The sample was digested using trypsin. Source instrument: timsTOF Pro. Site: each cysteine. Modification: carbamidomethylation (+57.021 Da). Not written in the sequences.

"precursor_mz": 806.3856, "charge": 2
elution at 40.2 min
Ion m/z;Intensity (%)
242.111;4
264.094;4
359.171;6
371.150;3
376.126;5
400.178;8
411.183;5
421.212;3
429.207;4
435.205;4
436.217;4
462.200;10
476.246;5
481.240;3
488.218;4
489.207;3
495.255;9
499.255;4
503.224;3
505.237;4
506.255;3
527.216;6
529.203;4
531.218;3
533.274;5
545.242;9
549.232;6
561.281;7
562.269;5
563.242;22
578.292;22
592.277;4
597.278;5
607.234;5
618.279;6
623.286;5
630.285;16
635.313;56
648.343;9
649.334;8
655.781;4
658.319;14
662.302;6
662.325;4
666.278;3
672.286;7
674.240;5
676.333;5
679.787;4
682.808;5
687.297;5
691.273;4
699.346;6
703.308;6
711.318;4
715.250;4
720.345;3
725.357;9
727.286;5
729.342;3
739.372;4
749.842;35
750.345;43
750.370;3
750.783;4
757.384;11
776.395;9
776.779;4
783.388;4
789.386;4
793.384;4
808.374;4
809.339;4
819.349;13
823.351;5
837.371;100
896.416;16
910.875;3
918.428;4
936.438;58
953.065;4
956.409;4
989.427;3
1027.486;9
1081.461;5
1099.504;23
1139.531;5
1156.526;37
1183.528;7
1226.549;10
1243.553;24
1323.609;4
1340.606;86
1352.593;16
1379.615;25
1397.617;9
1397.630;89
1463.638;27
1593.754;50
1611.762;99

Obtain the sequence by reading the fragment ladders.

Given a precursor m/z of 806.3856 and a charge of 2+, the neutral mass equals 1610.757 Da.

With water plus a proton (19.018) as the starting point, the y ladder from the C-terminus reads:
y(n) 481.240: +462.222 = unidentified residues
y(n) 578.292: +97.052 = P
y(n) 635.313: +57.021 = G
y(n) 750.345: +115.032 = D
y(n) 837.371: +87.026 = S
y(n) 936.438: +99.067 = V
y(n) 1099.504: +163.066 = Y
y(n) 1156.526: +57.022 = G
y(n) 1243.553: +87.027 = S
y(n) 1340.606: +97.053 = P
y(n) 1397.630: +57.024 = G
Step from the final y ion to the whole peptide (MH+): 214.13 = a mass that would fit L/I + T

What the steps support is <gap 214.13>GPSGYVSDGP<gap 462.222>; they leave the rest open.

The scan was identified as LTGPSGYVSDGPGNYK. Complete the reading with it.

LT accounts for the 214.13 gap (calc. 214.132).
GNYK accounts for the 462.222 gap (calc. 462.223).
Total: 1610.758 Da calculated, 1610.757 Da from the precursor.

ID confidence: 0.99
Labelled peaks: 242.111: internal-GPS, 481.240: y4, 495.255: b6-H2O, 578.292: y5, 635.313: y6, 658.319: b7-H2O, 676.333: b7, 749.842: y15(2+), 750.345: y7, 757.384: b8-H2O, 837.371: y8, 918.428: y9-H2O, 936.438: y9, 1099.504: y10, 1156.526: y11, 1243.553: y12, 1340.606: y13, 1379.615: y14-H2O, 1397.630: y14, 1611.762: parent